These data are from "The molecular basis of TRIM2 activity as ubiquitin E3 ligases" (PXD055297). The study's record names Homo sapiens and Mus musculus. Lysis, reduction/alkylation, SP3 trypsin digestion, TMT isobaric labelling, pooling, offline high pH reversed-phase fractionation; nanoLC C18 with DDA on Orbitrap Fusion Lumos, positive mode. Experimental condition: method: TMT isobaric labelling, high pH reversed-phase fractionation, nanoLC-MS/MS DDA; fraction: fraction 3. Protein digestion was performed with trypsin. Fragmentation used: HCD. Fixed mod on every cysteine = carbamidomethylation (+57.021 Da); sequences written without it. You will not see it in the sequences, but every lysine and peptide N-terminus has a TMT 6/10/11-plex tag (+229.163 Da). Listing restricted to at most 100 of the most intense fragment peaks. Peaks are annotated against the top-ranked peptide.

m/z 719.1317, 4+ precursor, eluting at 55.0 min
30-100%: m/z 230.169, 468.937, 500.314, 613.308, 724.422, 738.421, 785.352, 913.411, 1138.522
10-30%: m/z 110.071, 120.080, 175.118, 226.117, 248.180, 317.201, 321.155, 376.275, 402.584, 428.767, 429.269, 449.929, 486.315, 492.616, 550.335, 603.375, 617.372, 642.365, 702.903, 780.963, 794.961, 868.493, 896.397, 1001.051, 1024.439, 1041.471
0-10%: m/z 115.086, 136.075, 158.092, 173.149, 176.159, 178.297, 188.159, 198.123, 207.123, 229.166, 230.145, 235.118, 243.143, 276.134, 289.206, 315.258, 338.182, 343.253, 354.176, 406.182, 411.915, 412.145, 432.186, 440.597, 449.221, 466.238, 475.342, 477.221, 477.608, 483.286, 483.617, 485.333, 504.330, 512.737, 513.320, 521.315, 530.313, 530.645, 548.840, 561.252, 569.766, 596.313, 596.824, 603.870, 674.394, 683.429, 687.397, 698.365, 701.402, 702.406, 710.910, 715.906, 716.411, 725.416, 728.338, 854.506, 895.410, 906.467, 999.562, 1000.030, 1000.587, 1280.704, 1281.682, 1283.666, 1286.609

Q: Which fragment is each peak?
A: 175.118 is y1 | 338.182 is y2 | 466.238 is y3 | 613.308 is y4 | 728.338 is y5 | 785.352 is y6 | 913.411 is y7 | 1041.471 is y8 | 1138.522 is y9 | 569.766 is y9(2+) | 317.201 is b1 | 513.320 is b3 | 642.365 is b4 | 500.314 is b5(2+) | 548.840 is b6(2+) | 617.372 is b7(2+) | 411.915 is b7(3+) | 674.394 is b8(2+) | 449.929 is b8(3+) | 702.903 is b9(2+) | 468.937 is b9(3+) | 738.421 is b10(2+) | 492.616 is b10(3+) | 794.961 is b11(2+) | 530.313 is b11(3+) | 868.493 is b12(2+) | 158.092 is y1-NH3 | 321.155 is y2-NH3 | 895.410 is y7-H2O | 1024.439 is y8-NH3 | 561.252 is y9-NH3(2+) | 289.206 is a1 | 485.333 is a3 | 198.123 is internal-PQ-CO | 207.123 is internal-PH-CO | 226.117 is internal-PQ | 235.118 is internal-PH | 276.134 is internal-FQ | 354.176 is internal-PQQ | 406.182 is internal-PHNG | 477.221 is internal-PHNGA | 683.429 is internal-PVEK | 110.071 is imm. H | 120.080 is imm. F | 136.075 is imm. Y | 230.169 is cleaved tag | 530.645 is b11(3+) M+1

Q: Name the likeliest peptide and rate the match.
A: SPVEKPHNGALFPQQGDFQYR [high, 99%]

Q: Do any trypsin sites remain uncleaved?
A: No, none.

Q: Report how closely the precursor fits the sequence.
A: Since the calculated m/z is 719.1329, the error works out to -1.7 ppm.